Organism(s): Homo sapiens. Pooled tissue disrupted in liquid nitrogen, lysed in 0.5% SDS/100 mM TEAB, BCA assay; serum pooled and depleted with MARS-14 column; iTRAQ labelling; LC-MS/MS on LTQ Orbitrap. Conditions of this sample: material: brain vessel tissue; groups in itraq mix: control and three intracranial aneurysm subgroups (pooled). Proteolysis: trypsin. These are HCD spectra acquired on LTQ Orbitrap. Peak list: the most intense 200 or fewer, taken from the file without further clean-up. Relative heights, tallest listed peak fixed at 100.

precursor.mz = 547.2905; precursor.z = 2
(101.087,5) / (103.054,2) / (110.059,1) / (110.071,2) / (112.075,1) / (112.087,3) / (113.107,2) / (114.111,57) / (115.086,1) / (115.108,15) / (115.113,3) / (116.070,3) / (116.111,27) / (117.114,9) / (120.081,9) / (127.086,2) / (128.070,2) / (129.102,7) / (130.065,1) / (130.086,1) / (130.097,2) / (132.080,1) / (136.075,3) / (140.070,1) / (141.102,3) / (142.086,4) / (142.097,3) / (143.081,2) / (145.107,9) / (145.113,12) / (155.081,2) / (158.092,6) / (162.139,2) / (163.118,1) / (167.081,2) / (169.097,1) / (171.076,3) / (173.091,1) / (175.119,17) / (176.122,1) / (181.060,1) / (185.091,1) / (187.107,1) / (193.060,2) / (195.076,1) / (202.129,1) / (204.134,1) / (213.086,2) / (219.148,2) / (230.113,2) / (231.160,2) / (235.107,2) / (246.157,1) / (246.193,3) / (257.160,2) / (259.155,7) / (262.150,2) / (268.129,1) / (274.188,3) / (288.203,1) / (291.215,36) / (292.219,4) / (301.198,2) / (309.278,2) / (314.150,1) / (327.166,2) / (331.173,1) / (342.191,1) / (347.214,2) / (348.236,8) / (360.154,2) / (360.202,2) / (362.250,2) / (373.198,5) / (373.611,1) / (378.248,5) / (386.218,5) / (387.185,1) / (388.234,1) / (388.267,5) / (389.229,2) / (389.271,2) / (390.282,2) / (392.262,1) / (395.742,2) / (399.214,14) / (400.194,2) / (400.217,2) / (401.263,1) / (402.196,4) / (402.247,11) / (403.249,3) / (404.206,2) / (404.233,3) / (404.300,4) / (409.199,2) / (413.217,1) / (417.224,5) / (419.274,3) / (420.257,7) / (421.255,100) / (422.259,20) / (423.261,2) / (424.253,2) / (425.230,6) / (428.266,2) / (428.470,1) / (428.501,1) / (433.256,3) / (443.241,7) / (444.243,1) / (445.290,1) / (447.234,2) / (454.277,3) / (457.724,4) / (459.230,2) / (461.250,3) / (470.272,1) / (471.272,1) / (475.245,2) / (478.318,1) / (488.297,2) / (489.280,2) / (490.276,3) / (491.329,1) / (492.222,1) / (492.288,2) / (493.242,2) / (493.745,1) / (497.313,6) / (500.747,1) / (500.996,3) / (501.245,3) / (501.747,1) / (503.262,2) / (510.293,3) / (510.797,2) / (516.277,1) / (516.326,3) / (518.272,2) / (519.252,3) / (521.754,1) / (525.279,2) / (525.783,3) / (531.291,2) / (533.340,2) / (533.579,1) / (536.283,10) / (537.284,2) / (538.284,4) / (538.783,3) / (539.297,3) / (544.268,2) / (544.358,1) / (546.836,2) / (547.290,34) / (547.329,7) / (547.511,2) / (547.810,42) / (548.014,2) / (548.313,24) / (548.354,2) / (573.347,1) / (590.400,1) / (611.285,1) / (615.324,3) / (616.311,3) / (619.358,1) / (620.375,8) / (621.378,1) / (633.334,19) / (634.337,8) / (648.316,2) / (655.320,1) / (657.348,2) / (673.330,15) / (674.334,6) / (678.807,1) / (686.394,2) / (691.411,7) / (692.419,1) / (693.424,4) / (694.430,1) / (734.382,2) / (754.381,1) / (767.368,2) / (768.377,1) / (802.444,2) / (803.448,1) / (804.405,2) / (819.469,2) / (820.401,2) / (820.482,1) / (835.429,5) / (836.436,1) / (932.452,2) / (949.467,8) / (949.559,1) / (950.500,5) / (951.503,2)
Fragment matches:
Imm-R-NH3 112.09
tag reporter 114.11
tag reporter 115.11
tag reporter 115.11
tag reporter 116.11
tag reporter 117.11
Imm-F 120.08
y1-NH3 158.09
y1 175.12
y1 13C 176.12
internal-PN(+0.98)-CO 185.09
internal-PN(+0.98) 213.09
a1 231.16
y2-NH3 257.16
b1 259.16
y2 274.19
b2-H2O 342.19
internal-PN(+0.98)F 360.15
b2 360.20
y3-NH3 404.23
y3 421.26
y3 13C 422.26
y3 13C2 423.26
a3 433.26
b3-H2O 443.24
b3-H2O 13C 444.24
b3 461.25
y4-H2O 518.27
y4-NH3 519.25
y4 536.28
y4 13C 537.28
precursor-H2O 2+ 538.28
precursor-H2O 2+ 13C 538.78
precursor 2+ 547.29
y5-NH3 616.31
y5 633.33
y5 13C 634.34
b5-H2O 655.32
b5 673.33
b5 13C 674.33
y6 734.38
b6 820.40
y7 835.43
y7 13C 836.44
Assignment: (+144.10)-NTTPN(+0.98)FVR
Posterior probability: 99%
Modified residues: an iTRAQ 4-plex tag on the N-terminus and deamidation on N5 | Theoretical neutral mass: 1092.5686 Da | Explained intensity: 46% | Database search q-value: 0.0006